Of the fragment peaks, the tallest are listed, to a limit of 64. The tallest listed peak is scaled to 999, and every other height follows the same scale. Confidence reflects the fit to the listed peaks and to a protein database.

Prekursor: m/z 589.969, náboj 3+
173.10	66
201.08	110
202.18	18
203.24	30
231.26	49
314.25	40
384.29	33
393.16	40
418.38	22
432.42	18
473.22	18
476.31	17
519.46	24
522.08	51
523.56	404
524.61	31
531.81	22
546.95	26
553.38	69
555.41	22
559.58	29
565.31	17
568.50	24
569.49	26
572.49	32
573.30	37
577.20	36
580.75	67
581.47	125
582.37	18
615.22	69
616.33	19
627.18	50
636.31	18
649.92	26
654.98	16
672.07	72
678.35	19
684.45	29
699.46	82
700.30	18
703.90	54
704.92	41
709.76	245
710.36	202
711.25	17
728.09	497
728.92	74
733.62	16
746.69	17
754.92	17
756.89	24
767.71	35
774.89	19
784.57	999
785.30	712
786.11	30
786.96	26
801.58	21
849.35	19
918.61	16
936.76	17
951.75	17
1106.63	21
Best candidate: TVIGEDC[+57.0215]IIGPHSEIK
Reliability: 99%
Chemical formula: C76H126N20O26S; Calculated monoisotopic mass: 1766.8873 Da; Intensity explained: 51%; Cleavages seen: 6 of 15; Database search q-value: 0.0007; From protein: Bifunctional protein GlmU (glmU, A0A7V9ZA05); Position in protein: 285-300; Order not fixed by the main ion series: T1-V2, E5-D6, C7-I9, P11-K16
Labelled peaks:
173.10: a(2)+
201.08: b(2)+
314.25: b(3)+
384.29: y(7)++
523.56: y(14)+++
577.20: y(10)++
615.22: b(6)+
616.33: b(6)+ M+1
699.46: y(12)++
710.36: y(6)+
711.25: y(6)+ M+1
728.09: y(13)++
784.57: y(14)++

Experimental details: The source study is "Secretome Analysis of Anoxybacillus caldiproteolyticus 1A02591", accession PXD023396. The sample was prepared from Thermaerobacillus caldiproteolyticus. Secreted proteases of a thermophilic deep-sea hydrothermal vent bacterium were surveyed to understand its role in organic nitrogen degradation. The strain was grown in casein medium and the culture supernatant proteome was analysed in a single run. Sample conditions: strain: 1A02591; material: culture supernatant (secretome); medium: casein medium (0.3% casein, 0.2% yeast extract, artificial seawater, pH 7.5); time: 12 h growth at 55°C; extract: TCA/acetone precipitated proteins, trypsin digest; genome: JAEILW000000000. The protein sample was treated with trypsin for digestion. Peptides were fragmented with CID and the spectra were recorded on LTQ Orbitrap Elite. The fragment scans are low resolution (about ±0.5 m/z).